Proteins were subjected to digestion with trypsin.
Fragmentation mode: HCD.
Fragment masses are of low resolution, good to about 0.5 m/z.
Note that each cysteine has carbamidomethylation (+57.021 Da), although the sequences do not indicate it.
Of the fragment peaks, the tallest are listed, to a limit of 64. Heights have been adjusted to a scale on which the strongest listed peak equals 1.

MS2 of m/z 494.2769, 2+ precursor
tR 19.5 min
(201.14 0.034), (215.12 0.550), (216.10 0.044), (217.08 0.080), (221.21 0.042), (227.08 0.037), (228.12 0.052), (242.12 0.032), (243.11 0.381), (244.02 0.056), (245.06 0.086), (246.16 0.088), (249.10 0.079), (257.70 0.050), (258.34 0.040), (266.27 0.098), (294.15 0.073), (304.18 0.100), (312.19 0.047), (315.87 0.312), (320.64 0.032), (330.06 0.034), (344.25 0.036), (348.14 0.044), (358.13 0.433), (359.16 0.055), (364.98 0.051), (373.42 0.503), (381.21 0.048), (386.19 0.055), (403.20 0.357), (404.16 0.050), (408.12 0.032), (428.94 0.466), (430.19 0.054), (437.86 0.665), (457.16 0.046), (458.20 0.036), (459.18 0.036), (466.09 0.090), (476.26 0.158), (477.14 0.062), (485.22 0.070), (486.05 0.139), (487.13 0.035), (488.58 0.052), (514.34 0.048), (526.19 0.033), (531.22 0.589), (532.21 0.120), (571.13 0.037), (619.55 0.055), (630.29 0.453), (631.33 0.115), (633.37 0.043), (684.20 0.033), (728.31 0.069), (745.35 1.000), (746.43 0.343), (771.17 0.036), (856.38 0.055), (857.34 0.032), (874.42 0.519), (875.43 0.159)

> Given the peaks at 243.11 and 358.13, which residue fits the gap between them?
The spacing comes out at 115.02. That corresponds to aspartate (D), residue mass 115.03.

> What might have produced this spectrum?
1. IEDVKVER - firm

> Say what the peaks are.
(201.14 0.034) [?], (215.12 0.550) [a2], (216.10 0.044) [?], (217.08 0.080) [?], (221.21 0.042) [?], (227.08 0.037) [?], (228.12 0.052) [?], (242.12 0.032) [?], (243.11 0.381) [b2], (244.02 0.056) [?], (245.06 0.086) [?], (246.16 0.088) [?], (249.10 0.079) [?], (257.70 0.050) [?], (258.34 0.040) [?], (266.27 0.098) [y4²⁺], (294.15 0.073) [?], (304.18 0.100) [y2], (312.19 0.047) [?], (315.87 0.312) [y5²⁺], (320.64 0.032) [?], (330.06 0.034) [a3], (344.25 0.036) [?], (348.14 0.044) [?], (358.13 0.433) [b3], (359.16 0.055) [b3+i], (364.98 0.051) [?], (373.42 0.503) [y6²⁺], (381.21 0.048) [?], (386.19 0.055) [y3-NH3], (403.20 0.357) [y3], (404.16 0.050) [y3+i], (408.12 0.032) [?], (428.94 0.466) [?], (430.19 0.054) [?], (437.86 0.665) [y7²⁺], (457.16 0.046) [b4], (458.20 0.036) [?], (459.18 0.036) [?], (466.09 0.090) [?], (476.26 0.158) [?], (477.14 0.062) [?], (485.22 0.070) [?], (486.05 0.139) [prec-NH3²⁺], (487.13 0.035) [?], (488.58 0.052) [?], (514.34 0.048) [y4-NH3], (526.19 0.033) [?], (531.22 0.589) [y4], (532.21 0.120) [y4+i], (571.13 0.037) [?], (619.55 0.055) [?], (630.29 0.453) [y5], (631.33 0.115) [y5+i], (633.37 0.043) [?], (684.20 0.033) [?], (728.31 0.069) [?], (745.35 1.000) [y6], (746.43 0.343) [y6+i], (771.17 0.036) [?], (856.38 0.055) [y7-H2O], (857.34 0.032) [?], (874.42 0.519) [y7], (875.43 0.159) [y7+i]